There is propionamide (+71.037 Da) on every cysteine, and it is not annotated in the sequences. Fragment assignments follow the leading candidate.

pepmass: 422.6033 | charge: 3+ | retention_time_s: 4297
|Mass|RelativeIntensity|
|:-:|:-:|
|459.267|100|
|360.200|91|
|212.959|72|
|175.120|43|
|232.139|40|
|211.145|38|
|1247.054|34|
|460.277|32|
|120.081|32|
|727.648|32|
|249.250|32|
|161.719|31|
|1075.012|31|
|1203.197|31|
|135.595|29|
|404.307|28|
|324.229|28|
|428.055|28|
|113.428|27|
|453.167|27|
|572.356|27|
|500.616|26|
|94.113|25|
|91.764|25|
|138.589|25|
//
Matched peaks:
y1 +R: 175.120
y2 +G: 232.139
y3 +Q: 360.200
y4 +V: 459.267
y5 +L: 572.356
b2 +LP: 211.145
b3 +L: 324.229
Candidate: LPLISVALVQGR
Probability correct: 0.99
PTMs: none
Chemical formula: C58H104N16O15
Theoretical neutral mass: 1264.7867 Da
Share of listed intensity explained: 39%
Bond coverage: 7 of 11
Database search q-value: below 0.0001
Source protein: Ethylmalonyl-CoA decarboxylase (ECHDC1, Q2HJD5)
Position in protein: 145-156

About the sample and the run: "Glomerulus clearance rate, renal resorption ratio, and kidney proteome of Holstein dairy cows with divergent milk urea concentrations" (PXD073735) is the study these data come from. Species: Bos taurus. Experimental condition: strain: German Holstein; material: kidney cortex and medulla; medium: total mixed ration, 15% crude protein. Proteins were cut into peptides with trypsin. What were the spectra measured on? Q Exactive HF.